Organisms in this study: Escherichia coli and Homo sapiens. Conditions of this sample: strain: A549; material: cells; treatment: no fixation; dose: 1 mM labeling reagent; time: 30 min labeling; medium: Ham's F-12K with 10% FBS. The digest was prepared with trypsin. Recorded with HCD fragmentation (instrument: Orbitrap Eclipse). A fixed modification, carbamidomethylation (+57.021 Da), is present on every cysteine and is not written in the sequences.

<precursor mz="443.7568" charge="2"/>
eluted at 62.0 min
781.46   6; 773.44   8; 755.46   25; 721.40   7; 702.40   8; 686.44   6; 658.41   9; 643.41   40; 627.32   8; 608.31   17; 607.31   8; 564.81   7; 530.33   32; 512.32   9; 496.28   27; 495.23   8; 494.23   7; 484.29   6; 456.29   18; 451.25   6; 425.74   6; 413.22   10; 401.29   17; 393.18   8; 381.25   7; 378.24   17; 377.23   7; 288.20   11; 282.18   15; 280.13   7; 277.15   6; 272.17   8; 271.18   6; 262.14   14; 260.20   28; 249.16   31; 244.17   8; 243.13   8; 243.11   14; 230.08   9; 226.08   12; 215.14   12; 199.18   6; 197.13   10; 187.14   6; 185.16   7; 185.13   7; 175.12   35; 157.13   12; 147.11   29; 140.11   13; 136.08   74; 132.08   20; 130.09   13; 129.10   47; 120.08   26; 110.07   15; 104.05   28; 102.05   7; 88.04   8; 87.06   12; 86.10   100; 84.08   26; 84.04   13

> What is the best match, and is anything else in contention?
- MPK(prop)VDLK - 90%

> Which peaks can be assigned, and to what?
* 84.08 = Imm-K-NH3
* 86.10 = Imm-L/I
* 88.04 = Imm-D
* 104.05 = Imm-M
* 129.10 = y1-H2O
* 130.09 = y1-NH3
* 147.11 = y1
* 260.20 = y2
* 378.24 = y6++
* 381.25 = internal PK(prop)V
* 413.22 = b3
* 496.28 = internal PK(prop)VD
* 627.32 = b5
* 658.41 = y5
* 755.46 = y6